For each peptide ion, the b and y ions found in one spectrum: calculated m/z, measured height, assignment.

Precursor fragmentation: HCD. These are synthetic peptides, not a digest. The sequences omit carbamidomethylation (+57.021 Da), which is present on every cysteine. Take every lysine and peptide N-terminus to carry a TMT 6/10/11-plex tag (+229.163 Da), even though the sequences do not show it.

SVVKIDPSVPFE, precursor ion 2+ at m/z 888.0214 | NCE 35
<pre>
(295.129 10%) [y(2)]
(317.202 2%) [b(1)]
(392.182 17%) [y(3)]
(416.271 3%) [b(2)]
(491.250 1%) [y(4)]
(515.339 3%) [b(3)]
(550.858 100%) [b(6)²⁺]
(599.384 3%) [b(7)²⁺]
(642.900 21%) [b(8)²⁺]
(692.434 9%) [b(9)²⁺]
(872.597 4%) [b(4)]
(985.681 2%) [b(5)]
(1100.708 10%) [b(6)]
(1284.793 3%) [b(8)]
(1383.861 2%) [b(9)]
</pre>

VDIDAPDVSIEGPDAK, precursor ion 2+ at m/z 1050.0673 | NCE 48
<pre>
(329.239 30%) [b(1)]
(376.276 18%) [y(1)]
(444.266 100%) [b(2)]
(447.313 33%) [y(2)]
(557.350 7%) [b(3)]
(562.340 1%) [y(3)]
(659.393 4%) [y(4)]
(672.377 50%) [b(4)]
(716.414 5%) [y(5)]
(743.414 7%) [b(5)]
(845.457 1%) [y(6)]
(955.493 6%) [b(7)]
</pre>

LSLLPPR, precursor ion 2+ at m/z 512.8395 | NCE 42
<pre>
(175.119 36%) [y(1)]
(272.172 9%) [y(2)]
(343.254 23%) [b(1)]
(369.224 44%) [y(3)]
(430.286 50%) [b(2)]
(482.309 9%) [y(4)]
(543.370 100%) [b(3)]
(595.393 6%) [y(5)]
(656.454 67%) [b(4)]
(682.425 23%) [y(6)]
</pre>

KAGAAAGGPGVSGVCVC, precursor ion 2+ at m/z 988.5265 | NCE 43
<pre>
(179.048 44%) [y(1)]
(278.117 18%) [y(2)]
(438.148 6%) [y(3)]
(521.824 100%) [b(8)²⁺]
(570.351 8%) [b(9)²⁺]
(587.428 36%) [b(1)]
(598.861 89%) [b(10)²⁺]
(648.395 12%) [b(11)²⁺]
(658.465 12%) [b(2)]
(691.911 7%) [b(12)²⁺]
(715.487 13%) [b(3)]
(720.422 5%) [b(13)²⁺]
(786.524 25%) [b(4)]
(857.561 25%) [b(5)]
(928.598 17%) [b(6)]
(985.620 16%) [b(7)]
(1042.641 26%) [b(8)]
(1196.715 8%) [b(10)]
(1295.784 2%) [b(11)]
</pre>

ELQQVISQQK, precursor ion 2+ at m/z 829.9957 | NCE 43
<pre>
(359.213 100%) [b(1)]
(376.276 50%) [y(1)]
(472.297 45%) [b(2)]
(504.334 28%) [y(2)]
(600.355 65%) [b(3)]
(632.393 14%) [y(3)]
(719.425 36%) [y(4)]
(728.414 89%) [b(4)]
(827.482 38%) [b(5)]
(832.509 28%) [y(5)]
(931.577 14%) [y(6)]
(940.567 16%) [b(6)]
(1027.599 9%) [b(7)]
</pre>

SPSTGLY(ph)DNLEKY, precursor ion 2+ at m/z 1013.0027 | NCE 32
<pre>
(317.202 100%) [b(1)]
(501.287 14%) [b(3)]
(539.339 40%) [y(2)]
(602.335 18%) [b(4)]
(659.356 7%) [b(5)]
(668.382 16%) [y(3)]
(772.440 11%) [b(6)]
(781.466 9%) [y(4)]
(854.905 22%) [y(12)²⁺]
(895.509 41%) [y(5)]
(922.466 48%) [b(12)²⁺]
(1010.536 11%) [y(6)]
(1130.497 24%) [b(8)]
(1244.540 9%) [b(9)]
(1253.565 10%) [y(7)]
(1357.624 6%) [b(10)]
(1423.671 16%) [y(9)]
(1486.666 13%) [b(11)]
(1611.750 7%) [y(11)]
(1708.803 26%) [y(12)]
</pre>

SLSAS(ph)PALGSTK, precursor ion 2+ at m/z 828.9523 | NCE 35
<pre>
(317.202 61%) [b(1)]
(376.276 84%) [y(1)]
(430.286 54%) [b(2)]
(477.323 28%) [y(2)]
(517.318 51%) [b(3)]
(564.355 22%) [y(3)]
(588.355 28%) [b(4)]
(621.377 67%) [y(4)]
(734.461 67%) [y(5)]
(805.498 12%) [y(6)]
(902.551 100%) [y(7)]
(1036.528 5%) [b(8)]
</pre>

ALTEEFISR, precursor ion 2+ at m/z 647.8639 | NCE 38
<pre>
(175.119 100%) [y(1)]
(262.151 20%) [y(2)]
(301.207 78%) [b(1)]
(326.177 1%) [y(5)²⁺]
(375.235 8%) [y(3)]
(414.291 34%) [b(2)]
(515.339 19%) [b(3)]
(522.303 39%) [y(4)]
(644.382 37%) [b(4)]
(651.346 24%) [y(5)]
(773.424 69%) [b(5)]
(780.389 6%) [y(6)]
(881.436 14%) [y(7)]
(920.493 40%) [b(6)]
(994.520 15%) [y(8)]
(1033.577 8%) [b(7)]
(1120.609 8%) [b(8)]
</pre>

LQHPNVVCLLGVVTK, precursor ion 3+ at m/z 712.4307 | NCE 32
<pre>
(304.690 1%) [b(3)²⁺]
(343.254 1%) [b(1)]
(376.276 18%) [y(1)]
(410.237 32%) [b(5)²⁺]
(459.772 46%) [b(6)²⁺]
(471.313 5%) [b(2)]
(477.323 44%) [y(2)]
(509.306 46%) [b(7)²⁺]
(576.392 55%) [y(3)]
(589.321 100%) [b(8)²⁺]
(608.372 27%) [b(3)]
(609.378 6%) [y(9)²⁺]
(645.863 64%) [b(9)²⁺]
(675.460 20%) [y(4)]
(702.405 21%) [b(10)²⁺]
(730.916 44%) [b(11)²⁺]
(732.482 92%) [y(5)]
(764.460 1%) [y(12)²⁺]
(780.450 8%) [b(12)²⁺]
(819.467 2%) [b(5)]
(829.984 2%) [b(13)²⁺]
(845.566 31%) [y(6)]
(918.536 6%) [b(6)]
(958.650 9%) [y(7)]
(1017.604 9%) [b(7)]
(1118.681 14%) [y(8)]
(1177.635 2%) [b(8)]
(1217.749 5%) [y(9)]
(1290.719 2%) [b(9)]
(1460.824 1%) [b(11)]
</pre>

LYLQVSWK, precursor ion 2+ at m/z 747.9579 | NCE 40
<pre>
(343.254 98%) [b(1)]
(376.276 52%) [y(1)]
(506.318 81%) [b(2)]
(562.355 29%) [y(2)]
(619.402 45%) [b(3)]
(649.387 48%) [y(3)]
(747.460 100%) [b(4)]
(748.456 60%) [y(4)]
(846.529 16%) [b(5)]
(876.514 11%) [y(5)]
(933.561 10%) [b(6)]
(989.598 8%) [y(6)]
(1152.661 7%) [y(7)]
</pre>

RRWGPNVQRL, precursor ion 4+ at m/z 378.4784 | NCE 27
<pre>
(132.102 9%) [y(1)]
(181.462 7%) [b(2)³⁺]
(193.639 4%) [b(1)²⁺]
(258.169 74%) [y(4)²⁺]
(262.496 25%) [b(4)³⁺]
(271.690 5%) [b(2)²⁺]
(288.203 25%) [y(2)]
(294.847 19%) [b(5)³⁺]
(332.861 51%) [b(6)³⁺]
(363.716 63%) [y(6)²⁺]
(365.884 7%) [b(7)³⁺]
(393.240 14%) [b(4)²⁺]
(408.570 18%) [b(8)³⁺]
(416.262 100%) [y(3)]
(441.767 18%) [b(5)²⁺]
(460.604 7%) [b(9)³⁺]
(498.788 65%) [b(6)²⁺]
(515.330 37%) [y(4)]
(548.322 5%) [b(7)²⁺]
(612.352 7%) [b(8)²⁺]
(629.373 11%) [y(5)]
(726.426 7%) [y(6)]
</pre>

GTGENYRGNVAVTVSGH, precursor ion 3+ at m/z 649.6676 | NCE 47
<pre>
(156.077 100%) [y(1)]
(213.098 24%) [y(2)]
(287.192 4%) [b(1)]
(300.130 10%) [y(3)]
(388.239 4%) [b(2)]
(445.261 4%) [b(3)]
(504.259 2%) [b(7)²⁺]
(532.770 1%) [b(8)²⁺]
(574.303 10%) [b(4)]
(589.791 17%) [b(9)²⁺]
(639.325 10%) [b(10)²⁺]
(670.352 1%) [y(7)]
(674.844 12%) [b(11)²⁺]
(688.346 12%) [b(5)]
(724.378 3%) [b(12)²⁺]
(824.436 2%) [b(14)²⁺]
(851.410 5%) [b(6)]
(1348.681 1%) [b(11)]
</pre>

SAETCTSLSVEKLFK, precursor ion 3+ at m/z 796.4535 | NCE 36
<pre>
(317.202 27%) [b(1)]
(376.276 100%) [y(1)]
(388.239 18%) [b(2)]
(497.347 35%) [y(4)²⁺]
(517.282 38%) [b(3)]
(523.344 45%) [y(2)]
(561.868 22%) [y(5)²⁺]
(611.402 13%) [y(6)²⁺]
(618.330 16%) [b(4)]
(636.428 29%) [y(3)]
(654.918 20%) [y(7)²⁺]
(711.460 13%) [y(8)²⁺]
(754.976 9%) [y(9)²⁺]
(778.360 16%) [b(5)]
(805.500 14%) [y(10)²⁺]
(876.466 46%) [b(12)²⁺]
(879.408 16%) [b(6)]
(885.515 22%) [y(11)²⁺]
(933.008 34%) [b(13)²⁺]
(936.039 25%) [y(12)²⁺]
(966.440 20%) [b(7)]
(993.686 13%) [y(4)]
(1000.561 17%) [y(13)²⁺]
(1006.542 22%) [b(14)²⁺]
(1036.079 23%) [y(14)²⁺]
(1122.729 22%) [y(5)]
(1166.556 18%) [b(9)]
(1221.797 12%) [y(6)]
(1308.829 18%) [y(7)]
(1394.667 17%) [b(11)]
</pre>